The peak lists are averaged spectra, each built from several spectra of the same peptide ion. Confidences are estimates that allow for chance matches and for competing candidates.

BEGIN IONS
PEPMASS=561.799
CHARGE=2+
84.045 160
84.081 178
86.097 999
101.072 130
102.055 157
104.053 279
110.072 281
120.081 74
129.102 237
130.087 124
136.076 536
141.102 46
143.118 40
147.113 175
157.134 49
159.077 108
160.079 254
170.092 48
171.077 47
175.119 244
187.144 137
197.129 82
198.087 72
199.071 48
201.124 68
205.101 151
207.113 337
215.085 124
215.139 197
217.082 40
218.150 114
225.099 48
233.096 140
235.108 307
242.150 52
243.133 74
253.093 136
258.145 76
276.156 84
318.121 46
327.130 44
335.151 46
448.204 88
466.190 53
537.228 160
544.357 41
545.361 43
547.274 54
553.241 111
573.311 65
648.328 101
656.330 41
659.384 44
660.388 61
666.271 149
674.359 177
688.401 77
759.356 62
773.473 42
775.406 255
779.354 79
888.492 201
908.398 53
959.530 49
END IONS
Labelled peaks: [(175.119, "y1 +R"), (573.311, "y5"), (674.359, "y6 +T"), (775.406, "y7 +T"), (888.492, "y8 +L"), (959.530, "y9 +A"), (235.108, "b2 +YA"), (207.113, "a2"), (84.045, "Q-NH3 immonium"), (86.097, "L/I immonium"), (101.072, "Q immonium"), (136.076, "Y immonium")]
Candidate peptides:
* YALTTNQGVR (prob. 99%)
Mods: none
Calculated monoisotopic mass: 1121.5829 Da
Backbone bonds with an ion: 6 of 9
Source protein: Catalase HPII (katE, P21179)
Species: Escherichia coli
Residues the ladder does not order: N6-V9

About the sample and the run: This sample is of Escherichia coli origin. The peptide ions were fragmented by HCD.